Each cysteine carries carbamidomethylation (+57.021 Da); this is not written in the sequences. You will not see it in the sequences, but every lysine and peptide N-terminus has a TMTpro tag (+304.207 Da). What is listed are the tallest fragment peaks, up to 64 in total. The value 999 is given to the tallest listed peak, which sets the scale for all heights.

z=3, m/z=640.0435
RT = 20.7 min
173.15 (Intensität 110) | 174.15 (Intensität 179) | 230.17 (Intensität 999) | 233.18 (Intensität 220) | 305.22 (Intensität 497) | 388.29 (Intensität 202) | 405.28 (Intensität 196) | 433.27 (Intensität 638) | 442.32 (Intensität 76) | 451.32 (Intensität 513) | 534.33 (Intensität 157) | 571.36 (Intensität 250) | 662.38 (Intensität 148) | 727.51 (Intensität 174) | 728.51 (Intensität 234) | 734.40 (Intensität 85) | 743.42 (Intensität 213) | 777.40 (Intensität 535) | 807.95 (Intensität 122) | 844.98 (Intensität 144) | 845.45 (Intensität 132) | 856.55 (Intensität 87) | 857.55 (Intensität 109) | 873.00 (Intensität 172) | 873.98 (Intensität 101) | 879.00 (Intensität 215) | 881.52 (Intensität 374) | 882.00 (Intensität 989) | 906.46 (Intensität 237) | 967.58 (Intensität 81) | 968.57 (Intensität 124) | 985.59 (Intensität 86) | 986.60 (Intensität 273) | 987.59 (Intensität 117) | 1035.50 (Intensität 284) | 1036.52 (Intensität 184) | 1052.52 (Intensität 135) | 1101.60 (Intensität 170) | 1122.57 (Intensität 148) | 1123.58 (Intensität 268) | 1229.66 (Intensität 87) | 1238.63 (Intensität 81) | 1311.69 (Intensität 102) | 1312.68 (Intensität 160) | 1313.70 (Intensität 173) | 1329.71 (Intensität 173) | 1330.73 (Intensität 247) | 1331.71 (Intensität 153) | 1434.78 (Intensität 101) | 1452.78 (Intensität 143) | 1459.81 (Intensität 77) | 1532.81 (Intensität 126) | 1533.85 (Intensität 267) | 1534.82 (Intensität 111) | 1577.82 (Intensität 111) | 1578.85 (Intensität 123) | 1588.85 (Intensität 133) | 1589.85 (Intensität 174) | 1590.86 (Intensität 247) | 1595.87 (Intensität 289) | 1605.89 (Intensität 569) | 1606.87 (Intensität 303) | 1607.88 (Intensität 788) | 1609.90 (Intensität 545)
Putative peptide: QTQDEEKK, 0.99
Mass error: +5.1 ppm
Bond coverage: 7 of 7
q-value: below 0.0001
Organism: Mus musculus
Interpreted peaks: 433.27: b1, 777.40: b4, 451.32: y1, 305.22: intact tag, 1035.50: b6, 571.36: y4^2+, 906.46: b5, 743.42: y7^2+, 405.28: a1, 534.33: b2, 662.38: b3, 734.40: b7^2+, 442.32: y2^2+

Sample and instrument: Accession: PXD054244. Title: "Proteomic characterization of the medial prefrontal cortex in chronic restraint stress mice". The biological source of the sample is Mus musculus. Sample conditions: material: medial prefrontal cortex. Enzyme: trypsin. Acquisition instrument: Orbitrap Fusion Lumos.